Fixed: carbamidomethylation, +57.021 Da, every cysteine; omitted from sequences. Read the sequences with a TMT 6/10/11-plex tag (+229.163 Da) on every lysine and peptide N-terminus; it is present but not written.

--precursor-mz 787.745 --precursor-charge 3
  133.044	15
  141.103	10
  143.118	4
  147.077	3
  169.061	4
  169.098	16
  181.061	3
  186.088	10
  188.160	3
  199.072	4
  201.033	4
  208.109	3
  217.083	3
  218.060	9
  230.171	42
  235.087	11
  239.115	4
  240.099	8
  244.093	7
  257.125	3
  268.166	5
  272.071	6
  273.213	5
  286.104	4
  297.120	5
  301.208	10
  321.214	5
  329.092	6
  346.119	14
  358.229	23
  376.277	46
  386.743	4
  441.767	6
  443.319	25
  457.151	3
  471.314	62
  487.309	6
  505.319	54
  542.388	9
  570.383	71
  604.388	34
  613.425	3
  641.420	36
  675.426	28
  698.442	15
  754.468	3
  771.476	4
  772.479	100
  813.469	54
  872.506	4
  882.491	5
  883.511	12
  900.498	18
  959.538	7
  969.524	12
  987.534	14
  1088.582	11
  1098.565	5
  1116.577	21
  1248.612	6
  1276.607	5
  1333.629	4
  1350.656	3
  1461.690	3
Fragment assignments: y1 +K (376.277), y2 +E (505.319), y3 +V (604.388), y4 +A (675.426), y5 +P (772.479), y5++ (386.743), b1 +A (301.208), b2 +G (358.229), b3 +I (471.314), b4 +V (570.383), b5 +A (641.420), b6 +G (698.442), b7 +N(deam) (813.469), b8 +S (900.498), b9 +S (987.534), b10 +E (1116.577), b11 +C (1276.607), b12 +G (1333.629), b13 +Q (1461.690), y2-H2O (487.309), y5-H2O (754.468), y6-NH3 (883.511), y6-H2O++ (441.767), b8-H2O (882.491), b9-H2O (969.524), b10-H2O (1098.565), a1 (273.213), a3 (443.319), a4 (542.388), a5 (613.425), a8 (872.506), a9 (959.538), a10 (1088.582), a11 (1248.612), internal-PA-CO (141.103), internal-PA (169.098), internal-GQ (186.088), internal-SE-H2O (199.072), internal-SE (217.083), internal-CG (218.060), internal-AGN(deam) (244.093), internal-QQ (257.125), internal-PAV (268.166), internal-CGQ (346.119), immonium C(cam) (133.044), whole tag (230.171)
Peptide call: AGIVAGN(deam)SSECGQQPAVEK
P(correct): 99%
Protein's organism: Mus musculus
Residues the ladder does not order: none

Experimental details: Organism: Mus musculus. Sample conditions: strain: C57BL/6J; material: pancreatic islets.